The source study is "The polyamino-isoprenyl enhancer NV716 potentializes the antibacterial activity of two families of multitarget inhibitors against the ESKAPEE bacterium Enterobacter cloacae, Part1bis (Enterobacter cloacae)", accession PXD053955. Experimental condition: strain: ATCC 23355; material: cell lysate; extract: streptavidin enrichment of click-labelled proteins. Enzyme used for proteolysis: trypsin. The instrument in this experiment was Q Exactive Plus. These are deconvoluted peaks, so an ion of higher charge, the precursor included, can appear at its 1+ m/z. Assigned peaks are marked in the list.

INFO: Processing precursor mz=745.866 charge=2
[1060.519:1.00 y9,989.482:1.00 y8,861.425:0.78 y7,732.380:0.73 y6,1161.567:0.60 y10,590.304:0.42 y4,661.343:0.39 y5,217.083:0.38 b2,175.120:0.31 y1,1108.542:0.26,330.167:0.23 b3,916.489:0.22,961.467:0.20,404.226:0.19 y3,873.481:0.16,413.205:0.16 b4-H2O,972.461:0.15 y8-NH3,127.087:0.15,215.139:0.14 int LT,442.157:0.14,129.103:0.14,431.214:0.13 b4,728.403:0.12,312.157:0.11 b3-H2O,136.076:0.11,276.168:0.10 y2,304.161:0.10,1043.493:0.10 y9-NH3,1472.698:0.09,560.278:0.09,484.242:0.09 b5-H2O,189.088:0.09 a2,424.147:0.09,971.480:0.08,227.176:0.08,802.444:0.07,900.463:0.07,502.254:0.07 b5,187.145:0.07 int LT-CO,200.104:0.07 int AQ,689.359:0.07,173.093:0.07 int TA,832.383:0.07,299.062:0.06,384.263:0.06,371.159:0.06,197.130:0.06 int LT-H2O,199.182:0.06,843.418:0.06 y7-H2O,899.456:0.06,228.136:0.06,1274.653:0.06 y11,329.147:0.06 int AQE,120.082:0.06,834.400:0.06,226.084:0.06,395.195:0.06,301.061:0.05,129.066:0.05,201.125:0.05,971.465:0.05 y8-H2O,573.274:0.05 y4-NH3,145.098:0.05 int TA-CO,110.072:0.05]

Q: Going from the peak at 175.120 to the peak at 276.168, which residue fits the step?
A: For a gap of 101.048, the match is threonine (T), with residue mass 101.048.

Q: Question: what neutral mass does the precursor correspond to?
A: 1489.717 Da, which is the difference m/z − 1.00728 multiplied by 2.

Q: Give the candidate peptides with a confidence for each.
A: TDLTAQEAAWQTR [very high]

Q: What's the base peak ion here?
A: The signal at m/z 1060.519 is annotated y9: the last 9 residues (AQEAAWQTR), charge 1+.

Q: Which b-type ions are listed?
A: b2, b3, b4 and b5.